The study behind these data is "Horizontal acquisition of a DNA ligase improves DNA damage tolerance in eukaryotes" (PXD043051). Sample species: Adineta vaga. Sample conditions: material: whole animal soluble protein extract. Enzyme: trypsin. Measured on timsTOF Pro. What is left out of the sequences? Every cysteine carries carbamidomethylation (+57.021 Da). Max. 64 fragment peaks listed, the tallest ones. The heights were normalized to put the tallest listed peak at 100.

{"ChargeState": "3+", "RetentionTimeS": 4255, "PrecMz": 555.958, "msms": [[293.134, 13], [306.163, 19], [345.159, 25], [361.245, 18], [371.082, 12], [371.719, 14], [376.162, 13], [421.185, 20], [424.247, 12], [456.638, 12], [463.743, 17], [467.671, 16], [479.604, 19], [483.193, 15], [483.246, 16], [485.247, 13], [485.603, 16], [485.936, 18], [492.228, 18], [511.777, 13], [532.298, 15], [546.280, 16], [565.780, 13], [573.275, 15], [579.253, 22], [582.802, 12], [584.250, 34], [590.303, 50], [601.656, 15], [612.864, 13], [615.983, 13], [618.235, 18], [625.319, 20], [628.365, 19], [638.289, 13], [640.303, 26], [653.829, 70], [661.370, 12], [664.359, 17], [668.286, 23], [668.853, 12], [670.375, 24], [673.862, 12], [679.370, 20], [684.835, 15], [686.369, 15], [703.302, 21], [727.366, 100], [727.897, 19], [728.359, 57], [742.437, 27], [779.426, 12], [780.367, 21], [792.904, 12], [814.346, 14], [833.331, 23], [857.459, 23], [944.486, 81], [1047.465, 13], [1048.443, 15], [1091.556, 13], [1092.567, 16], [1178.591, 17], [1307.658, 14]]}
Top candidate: LVFGASFADHM(+15.99)LTIK
How sure: 0.99
PTMs: oxidation on M11
Chemical formula: C77H120N18O21S
Theoretical neutral mass: 1664.8596 Da
Intensity explained: 28%
Cleavages seen: 7 of 14
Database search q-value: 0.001
Observed mass: 1664.852 Da
Peak assignments: 361.245 -> y3, 463.743 -> y8-H2O(2+), 485.247 -> y13(3+), 546.280 -> y9(2+), 625.319 -> y11(2+), 653.829 -> y12(2+), 727.366 -> y13(2+), 944.486 -> y8, 1091.556 -> y9, 1092.567 -> y9+i, 1178.591 -> y10